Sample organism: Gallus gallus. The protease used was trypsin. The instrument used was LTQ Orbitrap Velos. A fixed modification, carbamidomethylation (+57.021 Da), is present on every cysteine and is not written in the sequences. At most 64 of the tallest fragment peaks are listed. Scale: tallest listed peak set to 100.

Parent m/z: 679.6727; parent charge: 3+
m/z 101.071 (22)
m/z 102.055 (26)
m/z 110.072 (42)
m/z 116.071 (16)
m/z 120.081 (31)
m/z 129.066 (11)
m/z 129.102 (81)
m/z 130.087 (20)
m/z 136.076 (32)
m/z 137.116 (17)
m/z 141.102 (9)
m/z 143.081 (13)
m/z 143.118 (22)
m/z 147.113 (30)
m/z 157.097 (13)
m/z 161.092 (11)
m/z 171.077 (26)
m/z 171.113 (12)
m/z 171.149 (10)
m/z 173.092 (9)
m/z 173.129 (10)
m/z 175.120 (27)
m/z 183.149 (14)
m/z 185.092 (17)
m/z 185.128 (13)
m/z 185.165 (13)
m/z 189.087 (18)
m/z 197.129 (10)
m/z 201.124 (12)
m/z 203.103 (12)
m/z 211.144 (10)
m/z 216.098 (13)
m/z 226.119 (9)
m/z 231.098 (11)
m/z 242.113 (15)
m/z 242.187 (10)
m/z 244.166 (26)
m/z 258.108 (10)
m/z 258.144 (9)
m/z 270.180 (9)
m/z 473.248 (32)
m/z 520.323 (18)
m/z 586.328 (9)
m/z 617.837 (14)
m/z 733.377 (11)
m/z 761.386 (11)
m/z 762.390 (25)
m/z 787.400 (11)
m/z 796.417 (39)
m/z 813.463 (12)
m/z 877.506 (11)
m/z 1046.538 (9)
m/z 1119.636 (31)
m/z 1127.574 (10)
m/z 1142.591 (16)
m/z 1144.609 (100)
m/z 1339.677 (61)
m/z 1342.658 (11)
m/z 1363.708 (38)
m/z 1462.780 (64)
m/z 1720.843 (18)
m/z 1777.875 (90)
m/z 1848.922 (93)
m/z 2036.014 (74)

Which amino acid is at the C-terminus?
R, that is, arginine.

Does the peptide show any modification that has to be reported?
No modifications to list.

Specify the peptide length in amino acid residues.
Residues: 19.

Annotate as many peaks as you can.
175.120 y1, 877.506 y8, 1119.636 y10, 617.837 y11++, 1363.708 y12, 1462.780 y13, 796.417 y14++, 1720.843 y15, 1777.875 y16, 1848.922 y17, 189.087 b2, 787.400 y14-H2O++, 171.077 b2-H2O, 242.113 b3-H2O, 161.092 a2, 258.108 int. AGE, 102.055 Imm-E, 110.072 Imm-H

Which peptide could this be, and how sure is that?
1) STAGEEVEDLEPLAAGHRR (99%)

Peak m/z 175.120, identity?
The peak at m/z 175.120 comes from y1, that is, the last residue (R), charge 1+.

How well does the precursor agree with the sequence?
The mass error is +1.9 ppm, as the calculated m/z is 679.6714.

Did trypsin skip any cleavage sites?
missed=1; after R18.

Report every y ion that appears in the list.
y1, y8, y10, y11, y12, y13, y14, y15, y16 and y17.